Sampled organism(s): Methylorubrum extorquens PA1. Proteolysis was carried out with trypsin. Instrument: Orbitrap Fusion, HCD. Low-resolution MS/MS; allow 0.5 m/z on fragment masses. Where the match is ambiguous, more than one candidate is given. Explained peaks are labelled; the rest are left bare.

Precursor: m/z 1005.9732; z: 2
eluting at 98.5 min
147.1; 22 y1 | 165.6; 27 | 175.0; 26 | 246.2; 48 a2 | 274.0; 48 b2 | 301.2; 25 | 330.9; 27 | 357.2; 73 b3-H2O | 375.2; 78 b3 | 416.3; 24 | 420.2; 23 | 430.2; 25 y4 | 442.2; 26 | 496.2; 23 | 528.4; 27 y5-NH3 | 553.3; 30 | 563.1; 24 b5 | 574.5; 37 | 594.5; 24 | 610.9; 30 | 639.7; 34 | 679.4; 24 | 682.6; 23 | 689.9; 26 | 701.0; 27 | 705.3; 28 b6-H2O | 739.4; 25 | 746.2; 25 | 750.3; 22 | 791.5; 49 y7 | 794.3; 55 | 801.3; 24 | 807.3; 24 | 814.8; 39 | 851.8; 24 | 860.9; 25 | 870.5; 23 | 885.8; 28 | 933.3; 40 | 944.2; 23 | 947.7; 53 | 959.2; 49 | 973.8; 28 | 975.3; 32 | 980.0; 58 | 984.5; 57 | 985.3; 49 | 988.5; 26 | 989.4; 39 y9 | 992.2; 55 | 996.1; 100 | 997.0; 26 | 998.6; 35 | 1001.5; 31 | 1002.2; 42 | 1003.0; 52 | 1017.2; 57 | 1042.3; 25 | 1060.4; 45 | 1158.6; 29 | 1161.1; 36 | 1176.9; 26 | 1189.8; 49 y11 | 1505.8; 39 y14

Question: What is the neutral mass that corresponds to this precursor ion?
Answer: It is 2009.932 Da, since (m/z − 1.00728) × 2 gives that value.

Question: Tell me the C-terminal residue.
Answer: That is lysine (K).

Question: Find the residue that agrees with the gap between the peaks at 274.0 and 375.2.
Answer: Measured gap 101.2 versus residue mass 101.0: a match to threonine (T).

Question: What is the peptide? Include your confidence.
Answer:
#1 C[+57.0215]LTMGC[+57.0215]VAEVVMDDGLIK - 0.99

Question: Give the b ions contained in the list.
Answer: b2, b3 and b5.